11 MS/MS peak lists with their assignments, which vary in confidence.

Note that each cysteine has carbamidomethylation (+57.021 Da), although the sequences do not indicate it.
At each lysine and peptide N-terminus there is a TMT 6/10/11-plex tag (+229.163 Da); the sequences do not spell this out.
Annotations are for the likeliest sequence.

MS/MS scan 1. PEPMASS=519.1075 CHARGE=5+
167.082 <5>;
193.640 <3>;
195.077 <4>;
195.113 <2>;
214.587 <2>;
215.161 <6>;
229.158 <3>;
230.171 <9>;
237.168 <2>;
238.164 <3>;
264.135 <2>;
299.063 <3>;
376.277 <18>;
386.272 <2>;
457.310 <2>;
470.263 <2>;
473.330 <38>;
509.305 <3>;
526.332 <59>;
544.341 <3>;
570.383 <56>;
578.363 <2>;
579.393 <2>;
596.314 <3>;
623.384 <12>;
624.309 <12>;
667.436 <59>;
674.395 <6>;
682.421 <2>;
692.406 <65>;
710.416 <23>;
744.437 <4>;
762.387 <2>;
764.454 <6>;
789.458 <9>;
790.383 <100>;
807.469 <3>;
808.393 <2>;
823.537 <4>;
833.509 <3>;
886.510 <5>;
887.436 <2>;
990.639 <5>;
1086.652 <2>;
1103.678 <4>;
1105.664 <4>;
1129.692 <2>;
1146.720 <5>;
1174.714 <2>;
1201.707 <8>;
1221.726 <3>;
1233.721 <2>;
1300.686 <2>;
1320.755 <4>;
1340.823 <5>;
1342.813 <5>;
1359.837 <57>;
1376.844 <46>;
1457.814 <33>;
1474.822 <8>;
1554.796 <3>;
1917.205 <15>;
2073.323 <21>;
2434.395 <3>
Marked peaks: 193.640 b1++; 230.171 whole tag; 376.277 y1; 386.272 b1; 990.639 y5; 1086.652 b7-NH3; 1103.678 b7; 1105.664 y6; 1146.720 a8; 1174.714 b8; 1233.721 y7; 1320.755 y8
Top hit: RRPRPPNAPSQDGKEAK
Estimated confidence: 90%

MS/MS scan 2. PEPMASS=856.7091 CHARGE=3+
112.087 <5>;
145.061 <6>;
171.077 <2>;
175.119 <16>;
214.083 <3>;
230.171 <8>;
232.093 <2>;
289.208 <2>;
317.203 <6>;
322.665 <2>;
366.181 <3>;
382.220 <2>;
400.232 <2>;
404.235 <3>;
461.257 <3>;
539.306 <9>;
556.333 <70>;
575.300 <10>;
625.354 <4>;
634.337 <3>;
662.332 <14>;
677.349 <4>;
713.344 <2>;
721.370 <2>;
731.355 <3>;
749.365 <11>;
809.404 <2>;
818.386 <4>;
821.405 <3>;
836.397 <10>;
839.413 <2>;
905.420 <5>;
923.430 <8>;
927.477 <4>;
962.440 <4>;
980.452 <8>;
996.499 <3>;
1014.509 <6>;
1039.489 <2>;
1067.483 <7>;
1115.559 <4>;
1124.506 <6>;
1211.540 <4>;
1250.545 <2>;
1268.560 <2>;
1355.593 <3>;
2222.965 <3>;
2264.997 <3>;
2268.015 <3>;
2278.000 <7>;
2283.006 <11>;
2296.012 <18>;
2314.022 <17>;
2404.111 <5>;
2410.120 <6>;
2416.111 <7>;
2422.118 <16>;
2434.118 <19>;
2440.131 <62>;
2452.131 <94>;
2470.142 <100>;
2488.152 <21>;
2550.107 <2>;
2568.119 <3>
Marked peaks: 112.087 R-NH3 immonium; 175.119 y1; 214.083 internal SSG-H2O; 230.171 whole tag; 232.093 internal SSG; 289.208 a1; 317.203 b1; 382.220 internal PGAR; 404.235 b2; 461.257 b3; 539.306 y5-NH3; 556.333 y5; 575.300 b4; 625.354 y6-H3PO4; 634.337 a5; 662.332 b5; 721.370 a6; 731.355 b6-H2O; 749.365 b6; 818.386 b7-H2O; 836.397 b7; 905.420 b8-H2O; 923.430 b8; 927.477 y10-H3PO4; 962.440 b9-H2O; 980.452 b9; 1014.509 y11-H3PO4; 1039.489 a10; 1067.483 b10; 1115.559 y12-H3PO4; 1124.506 b11; 1211.540 b12; 1250.545 b13-H2O; 1268.560 b13; 1355.593 b14; 2296.012 b25-H3PO4; 2568.119 parent
Top hit: SSGNSSSSGSGSGSTSAGSSS[Phospho]PGARR
Estimated confidence: 95%

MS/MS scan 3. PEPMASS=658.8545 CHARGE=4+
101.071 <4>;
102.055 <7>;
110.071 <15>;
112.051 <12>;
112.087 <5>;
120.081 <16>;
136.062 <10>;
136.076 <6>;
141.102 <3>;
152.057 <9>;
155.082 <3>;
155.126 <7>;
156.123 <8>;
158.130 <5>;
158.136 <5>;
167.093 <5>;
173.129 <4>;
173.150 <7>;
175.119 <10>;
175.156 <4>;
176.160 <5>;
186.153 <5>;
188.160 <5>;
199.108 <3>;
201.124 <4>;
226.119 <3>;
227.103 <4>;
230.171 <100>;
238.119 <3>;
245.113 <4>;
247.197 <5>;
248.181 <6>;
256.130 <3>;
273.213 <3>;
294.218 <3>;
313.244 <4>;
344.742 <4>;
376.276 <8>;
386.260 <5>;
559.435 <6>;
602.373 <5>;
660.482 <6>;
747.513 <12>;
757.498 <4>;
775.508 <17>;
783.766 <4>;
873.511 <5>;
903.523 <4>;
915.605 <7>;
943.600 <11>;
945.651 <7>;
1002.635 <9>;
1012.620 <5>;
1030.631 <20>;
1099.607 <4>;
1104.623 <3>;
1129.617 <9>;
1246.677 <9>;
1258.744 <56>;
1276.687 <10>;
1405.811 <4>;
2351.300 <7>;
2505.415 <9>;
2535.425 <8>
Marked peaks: 101.071 Q immonium; 102.055 E immonium; 112.087 R-NH3 immonium; 120.081 F immonium; 175.119 y1; 230.171 whole tag; 238.119 internal SPA-H2O; 256.130 internal SPA; 294.218 b1++; 344.742 b2++; 559.435 a1; 660.482 a2; 747.513 a3; 757.498 b3-H2O; 775.508 b3; 903.523 y6-H3PO4; 915.605 a5; 943.600 b5; 1002.635 a6; 1012.620 b6-H2O; 1030.631 b6; 1129.617 y8-H3PO4; 1258.744 b8; 1276.687 y9-H3PO4; 1405.811 b9
Top hit: KTSPASLDFPESQKS[Phospho]SR
Estimated confidence: 35%
Runners-up: KTSPASLDFPES[Phospho]QKSSR, 30%; KTSPASLDFPESQKSS[Phospho]R, 30%

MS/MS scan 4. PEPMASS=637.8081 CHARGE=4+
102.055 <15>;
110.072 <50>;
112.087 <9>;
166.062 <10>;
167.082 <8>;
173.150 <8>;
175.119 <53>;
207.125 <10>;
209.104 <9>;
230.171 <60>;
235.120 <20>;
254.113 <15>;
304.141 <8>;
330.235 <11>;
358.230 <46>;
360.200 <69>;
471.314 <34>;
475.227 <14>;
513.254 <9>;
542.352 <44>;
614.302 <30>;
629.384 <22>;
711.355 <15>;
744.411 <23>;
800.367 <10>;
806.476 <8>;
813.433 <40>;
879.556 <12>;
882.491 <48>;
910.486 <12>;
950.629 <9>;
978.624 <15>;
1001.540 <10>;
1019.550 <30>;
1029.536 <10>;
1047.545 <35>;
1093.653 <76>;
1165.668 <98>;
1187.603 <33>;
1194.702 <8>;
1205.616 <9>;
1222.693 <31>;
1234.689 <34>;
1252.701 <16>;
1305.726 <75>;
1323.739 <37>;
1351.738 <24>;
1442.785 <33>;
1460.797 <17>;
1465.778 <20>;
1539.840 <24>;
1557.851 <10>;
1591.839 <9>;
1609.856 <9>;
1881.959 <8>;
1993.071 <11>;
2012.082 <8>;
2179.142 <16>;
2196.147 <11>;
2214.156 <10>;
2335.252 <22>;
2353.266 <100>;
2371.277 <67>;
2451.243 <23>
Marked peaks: 110.072 H immonium; 112.087 R-NH3 immonium; 175.119 y1; 207.125 internal PH-CO; 209.104 internal HA; 230.171 whole tag; 235.120 internal PH; 330.235 a1; 358.230 b1; 360.200 y3; 471.314 b2; 475.227 y4; 542.352 b3; 629.384 b4; 711.355 y6; 744.411 b5; 806.476 internal PKHVD; 813.433 b6-H3PO4; 910.486 b7-H3PO4; 1047.545 b8-H3PO4; 1165.668 y8; 1234.689 y9-H3PO4; 1305.726 y10-H3PO4; 1442.785 y11-H3PO4; 1539.840 y12-H3PO4
Top hit: QIASDS[Phospho]PHAS[Phospho]PKHVDANR
Estimated confidence: 99%

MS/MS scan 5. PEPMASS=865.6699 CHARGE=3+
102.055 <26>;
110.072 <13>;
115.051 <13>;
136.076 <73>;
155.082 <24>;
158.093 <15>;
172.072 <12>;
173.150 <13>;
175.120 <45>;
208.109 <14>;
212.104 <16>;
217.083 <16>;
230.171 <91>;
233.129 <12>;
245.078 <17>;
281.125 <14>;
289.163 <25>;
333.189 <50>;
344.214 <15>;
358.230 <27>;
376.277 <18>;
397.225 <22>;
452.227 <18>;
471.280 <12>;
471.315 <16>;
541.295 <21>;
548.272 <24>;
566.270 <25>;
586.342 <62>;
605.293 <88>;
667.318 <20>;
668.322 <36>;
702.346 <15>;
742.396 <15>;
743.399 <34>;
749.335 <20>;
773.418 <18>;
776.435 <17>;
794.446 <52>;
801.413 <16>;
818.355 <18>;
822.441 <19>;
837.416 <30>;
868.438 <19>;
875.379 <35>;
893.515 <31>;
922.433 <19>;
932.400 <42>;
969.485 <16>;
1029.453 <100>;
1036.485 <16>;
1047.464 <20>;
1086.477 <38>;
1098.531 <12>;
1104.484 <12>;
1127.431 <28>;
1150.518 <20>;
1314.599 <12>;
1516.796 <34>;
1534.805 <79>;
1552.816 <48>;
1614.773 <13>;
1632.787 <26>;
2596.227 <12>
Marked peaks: 136.076 Y immonium; 158.093 y1-NH3; 172.072 internal GGG; 175.120 y1; 212.104 internal GGP; 230.171 whole tag; 289.163 y3; 344.214 b1; 452.227 y4; 541.295 b4-CH4SO; 548.272 b3; 566.270 y6; 605.293 b4; 702.346 b5; 749.335 y9-H3PO4; 801.413 b6-CH4SO; 922.433 b7; 1036.485 b9; 1047.464 y13-H3PO4; 1104.484 y14-H3PO4; 1127.431 y13-H2O; 1150.518 b10
Top hit: NM[Oxidation]GGPYGGGNY[Phospho]GPGGSGGS[Phospho]GGYGGR
Estimated confidence: 80%
Runners-up: NM[Oxidation]GGPYGGGNYGPGGS[Phospho]GGS[Phospho]GGYGGR, 10%; NM[Oxidation]GGPYGGGNY[Phospho]GPGGS[Phospho]GGSGGYGGR, 5%

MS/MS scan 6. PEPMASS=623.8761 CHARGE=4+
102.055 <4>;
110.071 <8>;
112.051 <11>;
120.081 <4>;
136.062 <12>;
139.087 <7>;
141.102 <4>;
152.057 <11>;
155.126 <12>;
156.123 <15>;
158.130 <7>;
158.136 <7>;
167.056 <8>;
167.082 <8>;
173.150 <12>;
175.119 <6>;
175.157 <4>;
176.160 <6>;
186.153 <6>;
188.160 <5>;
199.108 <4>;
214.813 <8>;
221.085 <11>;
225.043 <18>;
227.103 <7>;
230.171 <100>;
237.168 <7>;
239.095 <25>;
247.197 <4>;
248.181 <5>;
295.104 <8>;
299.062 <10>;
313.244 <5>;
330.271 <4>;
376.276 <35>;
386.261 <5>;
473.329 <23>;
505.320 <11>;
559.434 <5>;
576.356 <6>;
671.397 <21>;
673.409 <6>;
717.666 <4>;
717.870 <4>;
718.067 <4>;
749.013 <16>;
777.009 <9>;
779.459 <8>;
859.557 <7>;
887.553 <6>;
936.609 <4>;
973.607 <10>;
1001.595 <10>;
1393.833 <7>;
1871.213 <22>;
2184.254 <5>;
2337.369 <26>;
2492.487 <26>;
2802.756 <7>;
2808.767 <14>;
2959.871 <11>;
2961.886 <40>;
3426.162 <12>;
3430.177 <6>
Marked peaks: 102.055 E immonium; 110.071 H immonium; 230.171 whole tag; 376.276 y1; 559.434 a1; 859.557 a3; 887.553 b3; 1001.595 b4; 2492.487 parent
Top hit: KYHNVGLSKCEIK
Estimated confidence: 90%

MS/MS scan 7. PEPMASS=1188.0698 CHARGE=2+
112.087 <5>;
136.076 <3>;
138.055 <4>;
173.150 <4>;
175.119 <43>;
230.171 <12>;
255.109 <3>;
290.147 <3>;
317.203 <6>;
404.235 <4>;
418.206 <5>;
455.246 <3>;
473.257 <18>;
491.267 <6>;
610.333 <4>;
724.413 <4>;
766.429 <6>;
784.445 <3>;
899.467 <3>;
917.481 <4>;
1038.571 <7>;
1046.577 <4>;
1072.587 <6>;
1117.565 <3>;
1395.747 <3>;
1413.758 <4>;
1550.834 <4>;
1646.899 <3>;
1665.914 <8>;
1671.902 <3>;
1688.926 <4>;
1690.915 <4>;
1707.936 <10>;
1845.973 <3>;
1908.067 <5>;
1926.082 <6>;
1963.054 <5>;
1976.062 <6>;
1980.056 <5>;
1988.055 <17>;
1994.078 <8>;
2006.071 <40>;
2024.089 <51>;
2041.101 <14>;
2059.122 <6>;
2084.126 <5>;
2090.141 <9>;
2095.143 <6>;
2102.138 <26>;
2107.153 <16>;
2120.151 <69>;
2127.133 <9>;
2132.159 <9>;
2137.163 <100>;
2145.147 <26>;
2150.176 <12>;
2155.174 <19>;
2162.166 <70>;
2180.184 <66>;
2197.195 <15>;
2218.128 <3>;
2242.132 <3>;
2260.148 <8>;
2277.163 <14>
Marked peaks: 112.087 R-NH3 immonium; 175.119 y1; 230.171 whole tag; 290.147 y2; 317.203 b1; 404.235 b2; 418.206 y3; 473.257 b3-H2O; 491.267 b3; 766.429 y6-H2O; 784.445 y6; 899.467 b7-H2O; 917.481 b7
Top hit: SSSPVTELAS[Phospho]RS[Phospho]PIRQDR
Estimated confidence: 80%
Runners-up: SSSPVT[Phospho]ELASRS[Phospho]PIRQDR, 5%

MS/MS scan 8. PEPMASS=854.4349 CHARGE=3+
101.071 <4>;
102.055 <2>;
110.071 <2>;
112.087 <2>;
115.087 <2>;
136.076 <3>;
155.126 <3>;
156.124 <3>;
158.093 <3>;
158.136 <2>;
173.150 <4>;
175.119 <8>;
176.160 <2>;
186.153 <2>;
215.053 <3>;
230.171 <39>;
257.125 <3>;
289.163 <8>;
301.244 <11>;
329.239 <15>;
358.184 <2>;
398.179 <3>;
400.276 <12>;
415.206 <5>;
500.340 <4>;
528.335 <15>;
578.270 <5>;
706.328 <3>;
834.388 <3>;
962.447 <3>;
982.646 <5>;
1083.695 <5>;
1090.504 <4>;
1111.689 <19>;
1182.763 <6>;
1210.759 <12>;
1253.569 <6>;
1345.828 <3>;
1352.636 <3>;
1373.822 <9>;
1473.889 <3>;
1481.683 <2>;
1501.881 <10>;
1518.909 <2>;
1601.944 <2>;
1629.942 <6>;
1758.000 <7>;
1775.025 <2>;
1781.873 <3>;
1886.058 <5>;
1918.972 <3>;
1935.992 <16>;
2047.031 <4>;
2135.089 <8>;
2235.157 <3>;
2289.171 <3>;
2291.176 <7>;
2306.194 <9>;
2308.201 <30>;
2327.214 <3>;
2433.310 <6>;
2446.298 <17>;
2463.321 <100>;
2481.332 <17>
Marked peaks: 101.071 Q immonium; 102.055 E immonium; 112.087 R-NH3 immonium; 136.076 Y immonium; 158.093 y1-NH3; 175.119 y1; 230.171 whole tag; 257.125 internal QQ; 289.163 y3; 301.244 a1; 329.239 b1; 358.184 y4-H3PO4; 400.276 b2; 415.206 y5-H3PO4; 500.340 a3; 528.335 b3; 578.270 y6-H3PO4; 706.328 y7-H3PO4; 834.388 y8-H3PO4; 962.447 y9-H3PO4; 982.646 b5; 1083.695 a6; 1090.504 y10-H3PO4; 1111.689 b6; 1182.763 a7; 1210.759 b7; 1253.569 y11-H3PO4; 1345.828 a8; 1352.636 y12-H3PO4; 1373.822 b8; 1473.889 a9; 1481.683 y13-H3PO4; 1501.881 b9; 1601.944 a10; 1629.942 b10; 1758.000 b11; 1886.058 b12; 1935.992 y15-H3PO4; 2135.089 y17-H3PO4
Top hit: VAQPKEVYQQQQYGS[Phospho]GGR
Estimated confidence: 99%

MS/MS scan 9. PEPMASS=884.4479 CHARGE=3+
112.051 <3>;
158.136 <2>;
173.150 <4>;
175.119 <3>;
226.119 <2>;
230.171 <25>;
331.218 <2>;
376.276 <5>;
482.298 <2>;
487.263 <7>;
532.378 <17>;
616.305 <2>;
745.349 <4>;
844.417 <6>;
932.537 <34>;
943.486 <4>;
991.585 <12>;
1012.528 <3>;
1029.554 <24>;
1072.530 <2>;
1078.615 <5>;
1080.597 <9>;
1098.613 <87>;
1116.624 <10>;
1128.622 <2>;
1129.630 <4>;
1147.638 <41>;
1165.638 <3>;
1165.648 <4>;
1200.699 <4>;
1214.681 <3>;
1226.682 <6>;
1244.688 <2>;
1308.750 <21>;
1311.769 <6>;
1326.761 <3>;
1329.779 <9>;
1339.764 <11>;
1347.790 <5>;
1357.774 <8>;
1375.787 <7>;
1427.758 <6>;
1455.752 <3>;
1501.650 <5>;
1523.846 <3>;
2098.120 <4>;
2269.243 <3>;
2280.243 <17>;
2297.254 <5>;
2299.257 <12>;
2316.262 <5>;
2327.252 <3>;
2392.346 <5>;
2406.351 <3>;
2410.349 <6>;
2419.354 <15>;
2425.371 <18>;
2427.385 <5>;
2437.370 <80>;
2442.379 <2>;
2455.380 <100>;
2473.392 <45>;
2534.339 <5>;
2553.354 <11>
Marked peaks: 230.171 whole tag; 331.218 b1; 376.276 y1; 532.378 y2; 932.537 y6; 991.585 b5; 1078.615 b6; 1098.613 y8-H3PO4; 1147.638 b7-H3PO4; 1244.688 b8-H3PO4; 1308.750 y10-H3PO4; 1357.774 b9-H3PO4; 1427.758 a9; 1455.752 b9
Top hit: TSSKESS[Phospho]PIPS[Phospho]PTSDRK
Estimated confidence: 98%

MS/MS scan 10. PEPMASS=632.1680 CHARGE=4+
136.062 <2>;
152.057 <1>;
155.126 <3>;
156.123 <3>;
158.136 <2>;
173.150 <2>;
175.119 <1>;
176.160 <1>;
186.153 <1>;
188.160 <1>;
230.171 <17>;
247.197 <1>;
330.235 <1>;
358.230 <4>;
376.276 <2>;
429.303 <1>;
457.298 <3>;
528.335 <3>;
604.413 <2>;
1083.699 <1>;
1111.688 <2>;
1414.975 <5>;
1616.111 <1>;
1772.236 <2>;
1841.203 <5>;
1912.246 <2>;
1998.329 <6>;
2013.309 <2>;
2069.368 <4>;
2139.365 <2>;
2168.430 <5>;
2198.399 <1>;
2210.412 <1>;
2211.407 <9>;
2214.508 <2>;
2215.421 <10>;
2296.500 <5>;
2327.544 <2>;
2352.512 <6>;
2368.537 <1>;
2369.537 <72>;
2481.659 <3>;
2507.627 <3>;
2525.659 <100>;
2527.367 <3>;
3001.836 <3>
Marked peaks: 230.171 whole tag; 330.235 a1; 358.230 b1; 376.276 y1; 429.303 a2; 457.298 b2; 528.335 b3; 1083.699 a6; 1111.688 b6; 1414.975 y6; 1772.236 y7; 1998.329 y9; 2069.368 y10; 2168.430 y11; 2525.659 parent
Top hit: QVAPEKPVKKQK
Estimated confidence: 90%

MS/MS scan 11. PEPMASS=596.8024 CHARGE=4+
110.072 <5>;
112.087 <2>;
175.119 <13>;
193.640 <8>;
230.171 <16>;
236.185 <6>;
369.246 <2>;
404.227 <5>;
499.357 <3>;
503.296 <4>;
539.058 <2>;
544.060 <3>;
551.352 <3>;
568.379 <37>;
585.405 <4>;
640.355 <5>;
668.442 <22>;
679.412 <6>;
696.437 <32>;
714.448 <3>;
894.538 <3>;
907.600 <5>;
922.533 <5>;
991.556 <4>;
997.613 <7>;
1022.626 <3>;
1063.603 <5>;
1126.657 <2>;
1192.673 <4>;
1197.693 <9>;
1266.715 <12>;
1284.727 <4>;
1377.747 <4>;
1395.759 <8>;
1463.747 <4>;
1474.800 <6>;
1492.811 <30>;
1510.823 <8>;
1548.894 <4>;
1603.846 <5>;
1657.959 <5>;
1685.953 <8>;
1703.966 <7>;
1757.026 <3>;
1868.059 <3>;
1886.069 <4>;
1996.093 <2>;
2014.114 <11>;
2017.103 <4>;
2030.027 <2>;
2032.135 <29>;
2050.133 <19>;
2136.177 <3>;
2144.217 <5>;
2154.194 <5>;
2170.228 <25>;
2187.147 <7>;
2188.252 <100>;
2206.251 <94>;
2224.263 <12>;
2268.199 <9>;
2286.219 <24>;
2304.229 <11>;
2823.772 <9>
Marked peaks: 110.072 H immonium; 112.087 R-NH3 immonium; 175.119 y1; 193.640 b1++; 230.171 whole tag; 404.227 y3; 499.357 b2; 503.296 y4; 568.379 b3-H3PO4; 640.355 y5; 696.437 b4-H3PO4; 922.533 b6-H3PO4; 997.613 y6; 1126.657 y7; 1197.693 y8; 1266.715 y9-H3PO4; 1395.759 y10-H3PO4; 1492.811 y11-H3PO4
Top hit: RLS[Phospho]QPES[Phospho]AEKHVTQR
Estimated confidence: 99%

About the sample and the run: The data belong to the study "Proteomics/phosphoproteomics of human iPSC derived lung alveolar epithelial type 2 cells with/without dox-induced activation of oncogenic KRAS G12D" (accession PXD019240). Derived from Homo sapiens. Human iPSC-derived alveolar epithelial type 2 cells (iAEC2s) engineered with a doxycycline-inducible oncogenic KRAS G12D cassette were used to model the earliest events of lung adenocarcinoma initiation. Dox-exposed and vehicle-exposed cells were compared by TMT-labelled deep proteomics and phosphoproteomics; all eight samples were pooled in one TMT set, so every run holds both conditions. Proteolysis: trypsin. Instrument = Q Exactive HF-X. Processing: isotope clusters collapsed and converted to charge 1; other peaks left as measured.